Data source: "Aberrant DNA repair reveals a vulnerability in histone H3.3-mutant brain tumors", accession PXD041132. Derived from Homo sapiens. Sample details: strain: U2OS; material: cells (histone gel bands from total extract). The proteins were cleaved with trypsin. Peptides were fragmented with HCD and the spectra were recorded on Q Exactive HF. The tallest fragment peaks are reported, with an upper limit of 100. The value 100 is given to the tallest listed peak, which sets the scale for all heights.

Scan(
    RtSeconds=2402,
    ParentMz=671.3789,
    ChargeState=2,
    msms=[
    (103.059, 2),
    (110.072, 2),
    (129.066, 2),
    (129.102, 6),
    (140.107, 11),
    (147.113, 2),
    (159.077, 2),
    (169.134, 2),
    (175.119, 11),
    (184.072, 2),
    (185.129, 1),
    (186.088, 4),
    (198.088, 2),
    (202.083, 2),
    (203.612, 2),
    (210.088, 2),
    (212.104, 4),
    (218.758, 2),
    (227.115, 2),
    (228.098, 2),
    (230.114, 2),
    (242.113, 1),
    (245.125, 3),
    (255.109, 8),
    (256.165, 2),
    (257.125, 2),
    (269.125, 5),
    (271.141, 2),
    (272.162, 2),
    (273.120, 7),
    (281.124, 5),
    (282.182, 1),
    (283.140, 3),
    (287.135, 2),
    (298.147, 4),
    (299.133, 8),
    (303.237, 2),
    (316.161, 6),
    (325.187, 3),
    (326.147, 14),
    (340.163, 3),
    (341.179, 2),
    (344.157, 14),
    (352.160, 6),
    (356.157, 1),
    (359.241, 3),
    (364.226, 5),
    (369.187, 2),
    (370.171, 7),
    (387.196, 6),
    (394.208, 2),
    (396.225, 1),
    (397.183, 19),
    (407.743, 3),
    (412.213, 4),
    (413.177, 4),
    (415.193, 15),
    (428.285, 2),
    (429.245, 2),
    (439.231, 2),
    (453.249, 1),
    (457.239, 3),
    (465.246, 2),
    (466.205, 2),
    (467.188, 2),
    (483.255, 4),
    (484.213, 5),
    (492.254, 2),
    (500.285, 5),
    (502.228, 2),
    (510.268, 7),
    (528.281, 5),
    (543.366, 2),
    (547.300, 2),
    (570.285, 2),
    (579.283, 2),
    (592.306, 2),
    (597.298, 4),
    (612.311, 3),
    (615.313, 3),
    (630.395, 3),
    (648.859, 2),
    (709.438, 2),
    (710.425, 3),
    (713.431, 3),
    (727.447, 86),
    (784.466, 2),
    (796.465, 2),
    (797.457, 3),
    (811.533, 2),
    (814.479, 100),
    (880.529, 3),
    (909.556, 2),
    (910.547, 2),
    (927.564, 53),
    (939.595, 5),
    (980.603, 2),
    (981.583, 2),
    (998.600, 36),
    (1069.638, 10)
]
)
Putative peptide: AGGSAALSPSK[Propionyl]K[Propionyl]R
Certainty: 0.90
Lower-ranked matches: none
Mods: propionylation on K11 and propionylation on K12 | Molecular formula: C57H100N18O19 | Calculated monoisotopic mass: 1340.7412 Da | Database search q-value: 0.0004 | Protein: Histone H1.10 (H1-10, Q92522) | Residues: 24-36 | Neutral mass: 1340.743 Da | Stretches of unproven order: A1-G2
Matched peaks:
129.066  b2
159.077  internal SA
175.119  y1
184.072  internal GGS-H2O
185.129  internal AL
186.088  b3
202.083  internal GGS
212.104  internal SAA-H2O
230.114  internal SAA
245.125  a4
255.109  b4-H2O
256.165  internal AAL
272.162  internal SK[Propionyl]
273.120  b4
287.135  internal GSAA
316.161  a5
326.147  b5-H2O
344.157  b5
359.241  y2
387.196  a6
397.183  b6-H2O
407.743  y6^2
415.193  b6
483.255  b11-H2O^2
500.285  a7
510.268  b7-H2O
528.281  b7
543.366  y3
597.298  b8-H2O
615.313  b8
630.395  y4
709.438  y5-H2O
710.425  y5-NH3
727.447  y5
796.465  y6-H2O
797.457  y6-NH3
814.479  y6
909.556  y7-H2O
927.564  y7
981.583  y8-NH3
998.600  y8
1069.638  y9